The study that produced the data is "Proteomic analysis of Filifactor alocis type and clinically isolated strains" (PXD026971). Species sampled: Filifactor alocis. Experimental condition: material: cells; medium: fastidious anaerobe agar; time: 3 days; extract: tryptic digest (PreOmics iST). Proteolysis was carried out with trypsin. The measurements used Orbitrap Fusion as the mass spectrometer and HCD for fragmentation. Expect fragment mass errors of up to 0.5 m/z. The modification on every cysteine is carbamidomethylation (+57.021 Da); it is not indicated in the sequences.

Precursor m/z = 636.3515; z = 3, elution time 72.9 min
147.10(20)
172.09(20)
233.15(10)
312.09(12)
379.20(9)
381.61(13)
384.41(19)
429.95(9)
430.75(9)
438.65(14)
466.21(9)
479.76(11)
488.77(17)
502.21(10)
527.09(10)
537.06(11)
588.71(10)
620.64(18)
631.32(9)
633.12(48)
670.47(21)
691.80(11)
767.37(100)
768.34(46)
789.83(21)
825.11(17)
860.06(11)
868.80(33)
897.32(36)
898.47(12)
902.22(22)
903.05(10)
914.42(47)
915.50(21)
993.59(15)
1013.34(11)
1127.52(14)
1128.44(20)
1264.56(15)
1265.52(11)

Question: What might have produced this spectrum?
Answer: NGSATIVHNVFPPALLEK
How sure: 99%

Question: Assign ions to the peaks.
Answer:
y1 147.10
y4 502.21
y6 670.47
y7 767.37
y7++ 384.41
y8 914.42
y9 1013.34
y10 1127.52
y11 1264.56
y11++ 633.12
y14++ 789.83
y15++ 825.11
y16++ 868.80
y17++ 897.32
b2 172.09
b10 993.59
b4-H2O 312.09
b9-H2O++ 438.65
y7 isotope 768.34
y8 isotope 915.50
y11 isotope 1265.52